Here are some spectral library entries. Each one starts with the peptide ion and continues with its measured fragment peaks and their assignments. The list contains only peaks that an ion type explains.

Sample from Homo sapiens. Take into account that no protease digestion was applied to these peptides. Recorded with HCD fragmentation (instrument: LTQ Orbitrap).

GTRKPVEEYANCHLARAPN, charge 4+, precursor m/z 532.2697
110.071 628 imm H
136.075 251 imm Y
230.113 220 y2
259.092 75 int EE
270.665 87 b5++
301.150 64 y3
315.176 83 b3
320.199 132 b6++
384.720 65 b7++
389.718 106 y7++
441.223 69 y8++
443.271 293 b4
449.241 62 b8++
457.252 109 y4
495.901 63 b13+++
496.234 77 b13+++ isotope
498.244 65 y9++
511.260 148 y5-NH3
527.766 87 parent-H2O++++
528.013 192 parent-NH3++++
528.291 734 y5
566.292 79 b10++
606.781 75 y11-NH3++
611.399 62 a6
615.294 217 y11++
623.314 99 b11++
623.814 103 b11++ isotope
624.347 219 y6-NH3
639.392 96 b6
641.371 999 y6
670.810 77 y12-H2O++
674.818 138 b12++
679.816 144 y12++
735.333 62 y13-H2O++
735.828 102 y13-NH3++
744.338 176 y13++
768.437 60 b7
778.430 151 y7
881.440 89 y8
897.475 60 b8
995.481 89 y9
1066.519 54 y10
Assignment confidence: 0.99

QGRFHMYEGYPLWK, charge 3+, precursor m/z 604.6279
110.071 533 imm H
120.080 132 imm F
129.102 738 y1-H2O
130.086 200 y1-NH3
136.075 999 imm Y
147.112 242 y1
159.091 584 imm W
183.149 174 int PL-CO
211.144 137 int PL
305.146 113 b5-NH3++
313.660 271 b5++
316.165 80 y2-NH3
333.191 375 y2
379.181 164 b6++
460.712 106 b7++
543.328 375 y4
544.740 102 b9-H2O++
545.232 217 b9-NH3++
553.744 351 b9++
598.320 96 a5
609.287 162 b5-NH3
626.316 388 b5
626.767 129 b10-NH3++
635.276 157 b10++
757.354 113 b6
763.414 148 y6
892.454 137 y7
1055.517 108 y8
1269.544 101 b10
Assignment confidence: 0.99

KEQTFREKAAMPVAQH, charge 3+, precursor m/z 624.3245
110.071 591 imm H
156.076 999 y1
240.133 150 b2-H2O
266.124 103 y2-H2O
267.108 190 y2-NH3
268.164 89 int PVA
355.172 149 y3
396.223 106 int PVAQ
524.281 80 b8++
551.292 379 y5
595.319 92 b10++
660.838 165 b11++
709.368 105 b12++
758.901 78 b13++
794.413 93 b14++
807.410 82 y14++
871.933 104 y15++
919.456 88 b7
1063.532 95 y10-H2O
1320.668 95 b11
Assignment confidence: 0.99

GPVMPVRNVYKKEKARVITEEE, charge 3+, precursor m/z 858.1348
127.086 582 a2
136.075 265 imm Y
148.060 298 y1
155.081 732 b2
226.154 293 a3
231.096 129 int TE
254.149 999 b3
259.091 339 y2-H2O
292.164 126 int YK
666.359 143 y11++
685.389 152 b12++
749.911 178 b13++
852.128 176 parent-H2O+++
922.520 141 a9
923.524 151 a9 isotope
927.527 198 b16++
946.483 213 y8
950.518 211 b9
977.055 142 b17++
1033.604 245 b18++
1056.562 146 y9-H2O
1057.573 149 y9-H2O isotope
1074.574 573 y9
1085.590 349 y18-H2O++
1094.602 971 y18++
1113.586 477 b10
1148.648 354 b20++
1160.116 455 y19++
1203.617 829 y10
1209.653 307 y20++
1213.162 303 b21++
1241.678 529 b11
1331.713 472 y11
1459.812 178 y12
Assignment confidence: 0.99

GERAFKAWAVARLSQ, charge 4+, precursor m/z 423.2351
120.080 286 imm F
130.050 445 y1-NH3
147.076 155 y1
159.091 852 imm W
228.145 172 int RA
230.128 194 int AW-CO
258.123 307 int AW
343.171 197 b3
371.702 563 b7-H2O++
380.707 441 b7++
398.250 185 int AVAR
414.208 154 b4
428.260 309 int ARLS
448.581 245 b12+++
473.747 189 b8++
486.265 174 y4-NH3
503.292 140 y4
509.264 328 b9++
533.281 303 a5
557.302 947 y5-NH3
561.276 569 b5
574.329 999 y5
656.371 251 y6-NH3
673.399 144 y6
689.372 617 b6
727.409 153 y7-NH3
732.414 255 a7
742.397 155 b7-H2O
760.408 580 b7
Assignment confidence: 0.99